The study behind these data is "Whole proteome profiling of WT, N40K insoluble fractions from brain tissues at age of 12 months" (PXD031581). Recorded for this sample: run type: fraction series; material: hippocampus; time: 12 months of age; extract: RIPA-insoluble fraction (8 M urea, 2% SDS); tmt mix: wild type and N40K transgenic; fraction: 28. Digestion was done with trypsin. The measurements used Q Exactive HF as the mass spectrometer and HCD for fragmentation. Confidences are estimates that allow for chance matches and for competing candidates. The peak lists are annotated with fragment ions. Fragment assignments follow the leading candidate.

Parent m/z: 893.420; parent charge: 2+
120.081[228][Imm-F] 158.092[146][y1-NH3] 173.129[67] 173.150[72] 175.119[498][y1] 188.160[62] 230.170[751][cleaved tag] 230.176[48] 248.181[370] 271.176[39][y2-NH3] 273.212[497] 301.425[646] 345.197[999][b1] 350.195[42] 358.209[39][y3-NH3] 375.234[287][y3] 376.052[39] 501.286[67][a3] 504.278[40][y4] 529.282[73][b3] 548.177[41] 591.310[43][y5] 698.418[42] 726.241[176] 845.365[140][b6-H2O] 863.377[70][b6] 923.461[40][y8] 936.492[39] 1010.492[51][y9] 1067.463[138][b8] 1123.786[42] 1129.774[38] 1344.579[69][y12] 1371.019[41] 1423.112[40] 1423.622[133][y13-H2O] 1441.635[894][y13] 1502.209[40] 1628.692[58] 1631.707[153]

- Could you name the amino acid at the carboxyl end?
  Arginine, symbol R.

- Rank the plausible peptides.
  (tmt)-DPSSC(cam)SFGQSESLR (prob. 99%)

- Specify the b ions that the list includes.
  b1, b3, b6 and b8.

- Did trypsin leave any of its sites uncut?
  It has none.

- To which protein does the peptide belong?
  RNA-binding protein 12B-A (Rbm12b1, Q80YR9), residues 516 to 529; the same sequence is also encoded elsewhere (other genes: 1).